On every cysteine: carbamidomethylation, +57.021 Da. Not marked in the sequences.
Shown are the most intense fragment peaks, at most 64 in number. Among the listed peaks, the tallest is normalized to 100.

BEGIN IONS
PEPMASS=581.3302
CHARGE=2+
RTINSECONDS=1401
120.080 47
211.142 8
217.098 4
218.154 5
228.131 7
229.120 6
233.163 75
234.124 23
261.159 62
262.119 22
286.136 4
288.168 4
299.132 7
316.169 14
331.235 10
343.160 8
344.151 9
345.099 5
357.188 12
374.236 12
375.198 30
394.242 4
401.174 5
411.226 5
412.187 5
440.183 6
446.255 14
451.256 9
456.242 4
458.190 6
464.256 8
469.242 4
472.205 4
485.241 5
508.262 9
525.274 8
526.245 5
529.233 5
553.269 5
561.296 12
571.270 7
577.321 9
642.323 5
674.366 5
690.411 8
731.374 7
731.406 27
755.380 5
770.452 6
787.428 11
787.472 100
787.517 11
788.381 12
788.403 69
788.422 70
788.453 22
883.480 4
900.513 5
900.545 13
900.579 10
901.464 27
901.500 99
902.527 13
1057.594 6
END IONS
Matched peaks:
* 218.154 = y2+
* 331.235 = y3+
* 446.255 = y4+
* 561.296 = y5+
* 674.366 = y6+
* 731.406 = y7+
* 788.422 = y8+
* 901.500 = y9+
* 451.256 = y9++
* 261.159 = b2+
* 374.236 = b3+
* 357.188 = y7-H2O++
* 883.480 = y9-H2O+
* 233.163 = a2+
* 228.131 = internal-IGG
* 229.120 = internal-LD
* 286.136 = internal-GLD
* 343.160 = internal-GGLD
* 344.151 = internal-LDD
* 401.174 = internal-GLDD
* 120.080 = immonium F
Interpretation: FLIGGLDDLAK
ID confidence: firm
Modifications: none; Precursor error: +1.5 ppm; Explained intensity: 48%; Bond coverage: 8 of 10; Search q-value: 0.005; Cleavage: one end was not made by the enzyme; Order not shown by the fragments: F1-L2, A10-K11

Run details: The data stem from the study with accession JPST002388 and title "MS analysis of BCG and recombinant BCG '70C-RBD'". Proteins were subjected to digestion with trypsin. Which instrument? TripleTOF 5600.